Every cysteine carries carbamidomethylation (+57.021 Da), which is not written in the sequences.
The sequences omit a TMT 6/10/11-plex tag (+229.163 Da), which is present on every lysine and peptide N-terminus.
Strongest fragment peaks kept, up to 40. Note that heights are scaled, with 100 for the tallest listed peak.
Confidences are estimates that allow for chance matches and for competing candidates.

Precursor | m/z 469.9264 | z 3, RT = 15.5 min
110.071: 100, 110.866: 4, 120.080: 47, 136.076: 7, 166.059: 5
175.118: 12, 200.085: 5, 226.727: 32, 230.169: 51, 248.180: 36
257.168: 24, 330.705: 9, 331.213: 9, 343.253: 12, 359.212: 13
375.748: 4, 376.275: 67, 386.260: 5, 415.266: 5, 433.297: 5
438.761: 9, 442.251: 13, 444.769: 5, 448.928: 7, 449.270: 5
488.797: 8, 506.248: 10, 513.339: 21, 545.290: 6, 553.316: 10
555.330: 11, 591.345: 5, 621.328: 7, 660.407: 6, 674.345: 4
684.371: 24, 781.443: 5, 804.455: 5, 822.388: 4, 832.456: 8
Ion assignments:
376.275,y1
513.339,y2
257.168,y2²⁺
660.407,y3
330.705,y3²⁺
359.212,b1
506.248,b2
442.251,b2-CH4SO
555.330,b3-CH4SO
684.371,b4-CH4SO
331.213,a1
591.345,a3
110.071,imm. H
120.080,imm. F
230.169,tag ion
Suggested sequence: EM(+15.99)LEFHK, probability 90%; or EM(+15.99)IEFHK, probability 10%
Modifications: oxidation on M2
Calculated mass: 1406.7634 Da
Precursor neutral mass: 1406.757 Da

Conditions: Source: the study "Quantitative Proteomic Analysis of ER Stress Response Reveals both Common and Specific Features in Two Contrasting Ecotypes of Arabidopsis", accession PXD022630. Organism(s): Arabidopsis thaliana. The sample: material: whole seedlings. The protein sample was treated with trypsin for digestion. Which instrument and fragmentation? Q Exactive and HCD.